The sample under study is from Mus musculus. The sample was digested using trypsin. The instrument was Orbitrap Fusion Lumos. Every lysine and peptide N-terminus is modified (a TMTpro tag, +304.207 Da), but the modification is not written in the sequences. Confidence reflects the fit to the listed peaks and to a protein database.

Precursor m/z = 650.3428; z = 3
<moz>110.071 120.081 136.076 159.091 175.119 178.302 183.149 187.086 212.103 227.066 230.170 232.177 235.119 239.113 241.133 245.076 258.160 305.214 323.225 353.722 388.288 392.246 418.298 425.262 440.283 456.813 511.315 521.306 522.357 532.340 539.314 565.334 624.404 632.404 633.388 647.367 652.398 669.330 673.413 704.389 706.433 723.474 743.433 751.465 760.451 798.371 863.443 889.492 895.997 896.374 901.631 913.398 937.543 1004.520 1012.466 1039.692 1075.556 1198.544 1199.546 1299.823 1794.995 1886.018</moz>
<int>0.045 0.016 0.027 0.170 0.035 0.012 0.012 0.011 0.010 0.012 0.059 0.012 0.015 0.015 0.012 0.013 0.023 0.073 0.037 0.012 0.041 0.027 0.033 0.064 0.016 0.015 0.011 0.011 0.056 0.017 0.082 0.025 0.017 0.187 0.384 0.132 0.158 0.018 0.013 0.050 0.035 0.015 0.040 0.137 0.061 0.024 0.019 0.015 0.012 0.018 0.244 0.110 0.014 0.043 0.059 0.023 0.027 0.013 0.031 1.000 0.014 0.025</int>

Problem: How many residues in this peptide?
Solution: The peptide is 13 residues long.

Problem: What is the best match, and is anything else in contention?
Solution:
* SFLVWVN(+0.98)EEDHLR	99%

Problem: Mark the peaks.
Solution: 110.071 = immonium H | 120.081 = immonium F | 159.091 = immonium W | 175.119 = y1 | 305.214 = whole tag | 392.246 = b1 | 425.262 = y3 | 511.315 = a2 | 521.306 = b2-H2O | 539.314 = b2 | 624.404 = a3 | 652.398 = b3 | 669.330 = y5 | 723.474 = a4 | 751.465 = b4 | 798.371 = y6 | 896.374 = y7-NH3 | 913.398 = y7 | 937.543 = b5 | 1012.466 = y8 | 1198.544 = y9

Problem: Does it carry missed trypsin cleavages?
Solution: No, none.

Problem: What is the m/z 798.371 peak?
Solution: Identity of m/z 798.371: y6 - the last 6 residues (EEDHLR), charge 1+.